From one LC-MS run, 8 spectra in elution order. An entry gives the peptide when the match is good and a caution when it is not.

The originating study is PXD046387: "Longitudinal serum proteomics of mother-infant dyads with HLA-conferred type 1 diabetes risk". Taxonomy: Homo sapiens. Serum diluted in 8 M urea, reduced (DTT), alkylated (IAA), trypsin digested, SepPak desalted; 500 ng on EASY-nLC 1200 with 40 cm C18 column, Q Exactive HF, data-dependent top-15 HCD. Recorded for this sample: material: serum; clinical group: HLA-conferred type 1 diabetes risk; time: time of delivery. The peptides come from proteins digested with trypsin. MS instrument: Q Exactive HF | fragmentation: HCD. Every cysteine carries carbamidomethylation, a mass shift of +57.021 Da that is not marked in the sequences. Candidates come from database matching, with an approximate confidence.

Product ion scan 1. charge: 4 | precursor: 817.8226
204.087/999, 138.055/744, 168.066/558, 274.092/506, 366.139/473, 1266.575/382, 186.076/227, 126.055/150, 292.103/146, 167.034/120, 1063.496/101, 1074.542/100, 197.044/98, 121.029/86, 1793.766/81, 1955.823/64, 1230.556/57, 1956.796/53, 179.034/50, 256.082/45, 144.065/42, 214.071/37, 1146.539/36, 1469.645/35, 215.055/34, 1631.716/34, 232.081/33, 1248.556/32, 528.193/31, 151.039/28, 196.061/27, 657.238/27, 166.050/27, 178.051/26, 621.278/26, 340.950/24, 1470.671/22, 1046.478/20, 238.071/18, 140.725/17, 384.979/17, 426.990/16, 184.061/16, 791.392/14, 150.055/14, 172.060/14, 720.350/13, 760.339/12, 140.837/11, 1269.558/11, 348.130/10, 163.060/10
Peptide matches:
1. N(HexNAc4Hex5NeuAc2)GTAVCATNR (confidence 90%)
Modified residues: an N-glycan of composition HexNAc4Hex5NeuAc2 on N1; Molecular formula: C124H206N22O77S; Error: +0.4 ppm; Protein match: Complement factor I (CFI, P05156); Position in protein: 70-79; Measured neutral mass: 3267.261 Da
Peak assignments:
204.087/999 "HexNAc", 138.055/744 "HexNAc fragment", 168.066/558 "HexNAc-2H2O", 274.092/506 "NeuAc-H2O", 366.139/473 "HexHexNAc", 1266.575/382 "Y1", 186.076/227 "HexNAc-H2O", 126.055/150 "?", 292.103/146 "NeuAc", 167.034/120 "?", 1063.496/101 "Y0", 1074.542/100 "?", 197.044/98 "?", 121.029/86 "?", 1793.766/81 "Y4", 1955.823/64 "Y5", 1230.556/57 "?", 1956.796/53 "?", 179.034/50 "?", 256.082/45 "?", 144.065/42 "HexNAc fragment", 214.071/37 "?", 1146.539/36 "?", 1469.645/35 "Y2", 215.055/34 "?", 1631.716/34 "Y3", 232.081/33 "?", 1248.556/32 "?", 528.193/31 "Hex2HexNAc", 151.039/28 "?", 196.061/27 "?", 657.238/27 "HexHexNAcNeuAc", 166.050/27 "?", 178.051/26 "?", 621.278/26 "y5", 340.950/24 "?", 1470.671/22 "?", 1046.478/20 "?", 238.071/18 "?", 140.725/17 "?", 384.979/17 "?", 426.990/16 "?", 184.061/16 "?", 791.392/14 "y7", 150.055/14 "?", 172.060/14 "?", 720.350/13 "y6", 760.339/12 "?", 140.837/11 "?", 1269.558/11 "?", 348.130/10 "?", 163.060/10 "?"

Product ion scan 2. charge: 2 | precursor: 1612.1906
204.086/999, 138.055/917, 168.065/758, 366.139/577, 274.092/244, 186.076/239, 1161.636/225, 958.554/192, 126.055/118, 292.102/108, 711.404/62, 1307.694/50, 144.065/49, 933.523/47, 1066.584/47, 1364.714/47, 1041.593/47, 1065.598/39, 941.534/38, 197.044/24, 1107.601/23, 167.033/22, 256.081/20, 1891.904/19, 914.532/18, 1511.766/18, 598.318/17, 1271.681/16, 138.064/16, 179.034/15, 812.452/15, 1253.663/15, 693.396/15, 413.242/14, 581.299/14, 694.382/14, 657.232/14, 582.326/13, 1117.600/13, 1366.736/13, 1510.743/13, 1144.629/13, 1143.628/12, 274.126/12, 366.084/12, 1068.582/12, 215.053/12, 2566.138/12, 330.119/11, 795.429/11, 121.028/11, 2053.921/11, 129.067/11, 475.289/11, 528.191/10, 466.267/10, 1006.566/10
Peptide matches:
1. TPLTAN(HexNAc5Hex5Fuc1NeuAc1)ITK with an M+2 precursor (confidence 90%)
Modified residues: an N-glycan of composition HexNAc5Hex5Fuc1NeuAc1 on N6; Molecular formula: C129H217N17O76; Measured neutral mass: 3222.367 Da (M+2 peak)
Peak assignments:
204.086/999 "HexNAc", 138.055/917 "HexNAc fragment", 168.065/758 "HexNAc-2H2O", 366.139/577 "HexHexNAc", 274.092/244 "NeuAc-H2O", 186.076/239 "HexNAc-H2O", 1161.636/225 "Y1", 958.554/192 "Y0", 126.055/118 "?", 292.102/108 "NeuAc", 711.404/62 "b7", 1307.694/50 "Y1+Fuc", 144.065/49 "HexNAc fragment", 933.523/47 "?", 1066.584/47 "?", 1364.714/47 "Y2", 1041.593/47 "?", 1065.598/39 "?", 941.534/38 "?", 197.044/24 "?", 1107.601/23 "?", 167.033/22 "?", 256.081/20 "?", 1891.904/19 "?", 914.532/18 "?", 1511.766/18 "?", 598.318/17 "b6", 1271.681/16 "?", 138.064/16 "?", 179.034/15 "?", 812.452/15 "b8", 1253.663/15 "?", 693.396/15 "b7-18", 413.242/14 "b4", 581.299/14 "b6-17", 694.382/14 "b7-17", 657.232/14 "HexHexNAcNeuAc", 582.326/13 "?", 1117.600/13 "?", 1366.736/13 "?", 1510.743/13 "?", 1144.629/13 "?", 1143.628/12 "?", 274.126/12 "?", 366.084/12 "?", 1068.582/12 "?", 215.053/12 "?", 2566.138/12 "?", 330.119/11 "?", 795.429/11 "b8-17", 121.028/11 "?", 2053.921/11 "?", 129.067/11 "?", 475.289/11 "y4", 528.191/10 "Hex2HexNAc", 466.267/10 "b5-18", 1006.566/10 "?"

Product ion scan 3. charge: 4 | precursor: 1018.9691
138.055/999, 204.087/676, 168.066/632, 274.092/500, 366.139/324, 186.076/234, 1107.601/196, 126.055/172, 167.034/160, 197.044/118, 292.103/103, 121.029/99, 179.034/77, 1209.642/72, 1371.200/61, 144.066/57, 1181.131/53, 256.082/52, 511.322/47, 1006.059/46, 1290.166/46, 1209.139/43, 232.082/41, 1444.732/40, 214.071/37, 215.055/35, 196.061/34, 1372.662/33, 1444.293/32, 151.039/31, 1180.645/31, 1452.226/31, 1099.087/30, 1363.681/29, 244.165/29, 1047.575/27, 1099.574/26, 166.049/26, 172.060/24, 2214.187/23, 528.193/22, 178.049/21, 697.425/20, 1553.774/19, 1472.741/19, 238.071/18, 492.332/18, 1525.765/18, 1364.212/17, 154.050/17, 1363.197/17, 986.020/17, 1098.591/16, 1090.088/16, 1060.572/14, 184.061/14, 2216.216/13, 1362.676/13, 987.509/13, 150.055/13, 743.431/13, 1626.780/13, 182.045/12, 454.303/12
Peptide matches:
1. KLHINHNNLTESVGPLPK with an N-glycan of about 2061 Da, composition not settled, taking the precursor as the M+1 isotope peak (confidence 90%)
Measured neutral mass: 4071.847 Da
Peak assignments:
138.055/999 "HexNAc fragment", 204.087/676 "HexNAc", 168.066/632 "HexNAc-2H2O", 274.092/500 "?", 366.139/324 "HexHexNAc", 186.076/234 "HexNAc-H2O", 1107.601/196 "Y1^2", 126.055/172 "?", 167.034/160 "?", 197.044/118 "?", 292.103/103 "?", 121.029/99 "?", 179.034/77 "?", 1209.642/72 "Y2^2 M+1", 1371.200/61 "Y4^2", 144.066/57 "HexNAc fragment", 1181.131/53 "?", 256.082/52 "?", 511.322/47 "y5", 1006.059/46 "Y0^2", 1290.166/46 "Y3^2", 1209.139/43 "Y2^2", 232.082/41 "?", 1444.732/40 "?", 214.071/37 "?", 215.055/35 "?", 196.061/34 "?", 1372.662/33 "?", 1444.293/32 "?", 151.039/31 "?", 1180.645/31 "?", 1452.226/31 "Y5^2", 1099.087/30 "?", 1363.681/29 "?", 244.165/29 "y2", 1047.575/27 "?", 1099.574/26 "?", 166.049/26 "?", 172.060/24 "?", 2214.187/23 "Y1", 528.193/22 "Hex2HexNAc", 178.049/21 "?", 697.425/20 "y7", 1553.774/19 "?", 1472.741/19 "?", 238.071/18 "?", 492.332/18 "b4", 1525.765/18 "?", 1364.212/17 "?", 154.050/17 "?", 1363.197/17 "?", 986.020/17 "?", 1098.591/16 "?", 1090.088/16 "?", 1060.572/14 "?", 184.061/14 "?", 2216.216/13 "?", 1362.676/13 "?", 987.509/13 "?", 150.055/13 "?", 743.431/13 "b6", 1626.780/13 "?", 182.045/12 "?", 454.303/12 "y4"

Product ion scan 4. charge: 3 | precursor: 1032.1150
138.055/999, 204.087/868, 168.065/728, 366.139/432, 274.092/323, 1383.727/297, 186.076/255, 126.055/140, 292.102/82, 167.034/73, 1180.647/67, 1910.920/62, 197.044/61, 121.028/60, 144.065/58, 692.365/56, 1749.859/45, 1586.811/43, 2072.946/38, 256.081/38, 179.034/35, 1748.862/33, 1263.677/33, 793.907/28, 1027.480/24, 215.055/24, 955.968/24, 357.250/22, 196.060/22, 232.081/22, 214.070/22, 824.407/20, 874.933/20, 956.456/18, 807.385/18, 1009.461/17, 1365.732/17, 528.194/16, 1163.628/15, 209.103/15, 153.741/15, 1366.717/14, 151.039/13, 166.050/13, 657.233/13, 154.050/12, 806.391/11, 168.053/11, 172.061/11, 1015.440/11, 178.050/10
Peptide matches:
1. HAN(HexNAc4Hex5NeuAc1)WTLTPLK (confidence 90%)
Modified residues: an N-glycan of composition HexNAc4Hex5NeuAc1 on N3; Molecular formula: C128H204N20O67; Error: +2.0 ppm; Protein match: Serum paraoxonase/arylesterase 1 (PON1, P27169); Position in protein: 251-260; Measured neutral mass: 3093.323 Da
Peak assignments:
138.055/999 "HexNAc fragment", 204.087/868 "HexNAc", 168.065/728 "HexNAc-2H2O", 366.139/432 "HexHexNAc", 274.092/323 "NeuAc-H2O", 1383.727/297 "Y1", 186.076/255 "HexNAc-H2O", 126.055/140 "?", 292.102/82 "NeuAc", 167.034/73 "?", 1180.647/67 "Y0", 1910.920/62 "Y4", 197.044/61 "?", 121.028/60 "?", 144.065/58 "HexNAc fragment", 692.365/56 "Y1^2", 1749.859/45 "Y3 M+1", 1586.811/43 "Y2", 2072.946/38 "Y5", 256.081/38 "?", 179.034/35 "?", 1748.862/33 "Y3", 1263.677/33 "?", 793.907/28 "Y2^2", 1027.480/24 "?", 215.055/24 "?", 955.968/24 "Y4^2", 357.250/22 "y3", 196.060/22 "?", 232.081/22 "?", 214.070/22 "?", 824.407/20 "b7", 874.933/20 "Y3^2", 956.456/18 "?", 807.385/18 "b7-17", 1009.461/17 "?", 1365.732/17 "?", 528.194/16 "Hex2HexNAc", 1163.628/15 "?", 209.103/15 "b2", 153.741/15 "?", 1366.717/14 "?", 151.039/13 "?", 166.050/13 "?", 657.233/13 "HexHexNAcNeuAc", 154.050/12 "?", 806.391/11 "b7-18", 168.053/11 "?", 172.061/11 "?", 1015.440/11 "?", 178.050/10 "?"

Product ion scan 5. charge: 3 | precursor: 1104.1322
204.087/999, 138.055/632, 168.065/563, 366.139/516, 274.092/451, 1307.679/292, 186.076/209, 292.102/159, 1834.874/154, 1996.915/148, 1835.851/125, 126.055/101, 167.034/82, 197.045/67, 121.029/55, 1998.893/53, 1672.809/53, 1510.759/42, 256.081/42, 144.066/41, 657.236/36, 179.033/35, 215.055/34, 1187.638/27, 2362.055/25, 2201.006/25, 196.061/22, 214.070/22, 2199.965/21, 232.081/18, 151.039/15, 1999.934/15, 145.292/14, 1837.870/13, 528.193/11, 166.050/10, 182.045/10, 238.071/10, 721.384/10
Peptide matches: unidentified
Measured neutral mass: 3309.375 Da

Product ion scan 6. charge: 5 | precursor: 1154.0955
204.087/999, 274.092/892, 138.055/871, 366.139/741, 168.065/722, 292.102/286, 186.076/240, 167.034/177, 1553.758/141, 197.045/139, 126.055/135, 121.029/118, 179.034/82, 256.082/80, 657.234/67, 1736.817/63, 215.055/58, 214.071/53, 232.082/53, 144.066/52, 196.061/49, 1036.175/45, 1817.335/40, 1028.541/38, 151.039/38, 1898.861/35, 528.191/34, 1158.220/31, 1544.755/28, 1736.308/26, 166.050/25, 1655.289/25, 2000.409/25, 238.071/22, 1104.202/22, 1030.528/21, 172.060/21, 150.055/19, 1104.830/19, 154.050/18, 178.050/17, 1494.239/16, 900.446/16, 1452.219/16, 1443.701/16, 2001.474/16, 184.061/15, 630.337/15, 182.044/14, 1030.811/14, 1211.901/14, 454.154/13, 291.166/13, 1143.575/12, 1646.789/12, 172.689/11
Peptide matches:
1. ELHHLQEQN(HexNAc5Hex6NeuAc3)VSNAFLDKGEFYIGSK with an M+2 precursor (confidence 90%)
Modified residues: an N-glycan of composition HexNAc5Hex6NeuAc3 on N9; Molecular formula: C239H371N43O120; Protein match: Ceruloplasmin (CP, P00450); Position in protein: 754-778; Measured neutral mass: 5765.441 Da (M+2 peak)
Peak assignments:
204.087/999 "HexNAc", 274.092/892 "NeuAc-H2O", 138.055/871 "HexNAc fragment", 366.139/741 "HexHexNAc", 168.065/722 "HexNAc-2H2O", 292.102/286 "NeuAc", 186.076/240 "HexNAc-H2O", 167.034/177 "?", 1553.758/141 "Y1^2", 197.045/139 "?", 126.055/135 "?", 121.029/118 "?", 179.034/82 "?", 256.082/80 "?", 657.234/67 "HexHexNAcNeuAc", 1736.817/63 "?", 215.055/58 "?", 214.071/53 "?", 232.082/53 "?", 144.066/52 "HexNAc fragment", 196.061/49 "?", 1036.175/45 "Y1^3", 1817.335/40 "?", 1028.541/38 "y9", 151.039/38 "?", 1898.861/35 "?", 528.191/34 "Hex2HexNAc", 1158.220/31 "?", 1544.755/28 "?", 1736.308/26 "?", 166.050/25 "?", 1655.289/25 "Y2^2", 2000.409/25 "?", 238.071/22 "?", 1104.202/22 "?", 1030.528/21 "?", 172.060/21 "?", 150.055/19 "?", 1104.830/19 "?", 154.050/18 "?", 178.050/17 "?", 1494.239/16 "?", 900.446/16 "y8", 1452.219/16 "Y0^2", 1443.701/16 "?", 2001.474/16 "?", 184.061/15 "?", 630.337/15 "b5", 182.044/14 "?", 1030.811/14 "?", 1211.901/14 "Y4^3", 454.154/13 "?", 291.166/13 "y3", 1143.575/12 "y10", 1646.789/12 "?", 172.689/11 "?"

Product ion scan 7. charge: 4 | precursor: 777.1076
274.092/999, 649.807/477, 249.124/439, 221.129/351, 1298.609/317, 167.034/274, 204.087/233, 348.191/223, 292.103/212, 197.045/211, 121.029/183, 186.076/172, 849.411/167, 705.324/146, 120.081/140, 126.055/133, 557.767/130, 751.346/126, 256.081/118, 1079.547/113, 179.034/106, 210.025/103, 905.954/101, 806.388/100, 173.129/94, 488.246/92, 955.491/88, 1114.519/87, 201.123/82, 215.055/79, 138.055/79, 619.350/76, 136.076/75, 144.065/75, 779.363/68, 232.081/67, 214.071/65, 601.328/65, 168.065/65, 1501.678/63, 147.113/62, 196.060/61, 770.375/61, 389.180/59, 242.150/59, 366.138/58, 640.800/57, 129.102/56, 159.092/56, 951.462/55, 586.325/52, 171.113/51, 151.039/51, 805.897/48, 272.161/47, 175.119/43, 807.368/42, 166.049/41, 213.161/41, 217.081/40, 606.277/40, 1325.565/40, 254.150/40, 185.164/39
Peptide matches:
1. TFVLSALQPSPTHSSSNTQR and O-linked sugar of composition HexNAc1Hex1NeuAc2 (+947.323 Da), position not fixed by the fragments (confidence 90%)
Measured neutral mass: 3104.401 Da
Peak assignments:
274.092/999 "NeuAc-H2O", 649.807/477 "y12^2", 249.124/439 "b2", 221.129/351 "a2", 1298.609/317 "y12", 167.034/274 "?", 204.087/233 "HexNAc", 348.191/223 "b3", 292.103/212 "NeuAc", 197.045/211 "?", 121.029/183 "?", 186.076/172 "HexNAc-H2O", 849.411/167 "y16^2", 705.324/146 "y13-17^2", 120.081/140 "immonium F", 126.055/133 "?", 557.767/130 "y10^2", 751.346/126 "?", 256.081/118 "?", 1079.547/113 "Y0^2", 179.034/106 "?", 210.025/103 "?", 905.954/101 "y17^2", 806.388/100 "?", 173.129/94 "internal LS-28", 488.246/92 "?", 955.491/88 "y18^2", 1114.519/87 "y10", 201.123/82 "internal LS", 215.055/79 "?", 138.055/79 "HexNAc fragment", 619.350/76 "b6", 136.076/75 "?", 144.065/75 "HexNAc fragment", 779.363/68 "y7", 232.081/67 "?", 214.071/65 "?", 601.328/65 "b6-18", 168.065/65 "HexNAc-2H2O", 1501.678/63 "?", 147.113/62 "?", 196.060/61 "?", 770.375/61 "y14^2", 389.180/59 "?", 242.150/59 "internal LQ", 366.138/58 "HexHexNAc", 640.800/57 "y12-18^2", 129.102/56 "?", 159.092/56 "?", 951.462/55 "?", 586.325/52 "?", 171.113/51 "?", 151.039/51 "?", 805.897/48 "y15^2", 272.161/47 "internal LSA", 175.119/43 "y1", 807.368/42 "?", 166.049/41 "?", 213.161/41 "internal VL", 217.081/40 "?", 606.277/40 "?", 1325.565/40 "?", 254.150/40 "internal LSA-18", 185.164/39 "internal VL-28"

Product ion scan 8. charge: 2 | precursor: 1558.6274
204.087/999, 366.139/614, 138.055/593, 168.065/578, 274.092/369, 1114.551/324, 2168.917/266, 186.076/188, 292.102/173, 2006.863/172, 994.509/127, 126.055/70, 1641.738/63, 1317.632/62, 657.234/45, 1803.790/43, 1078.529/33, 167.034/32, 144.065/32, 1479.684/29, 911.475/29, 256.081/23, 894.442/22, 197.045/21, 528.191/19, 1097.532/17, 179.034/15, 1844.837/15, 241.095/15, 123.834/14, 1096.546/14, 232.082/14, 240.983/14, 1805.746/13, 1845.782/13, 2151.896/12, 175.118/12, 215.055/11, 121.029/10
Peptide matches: unidentified
Measured neutral mass: 3115.240 Da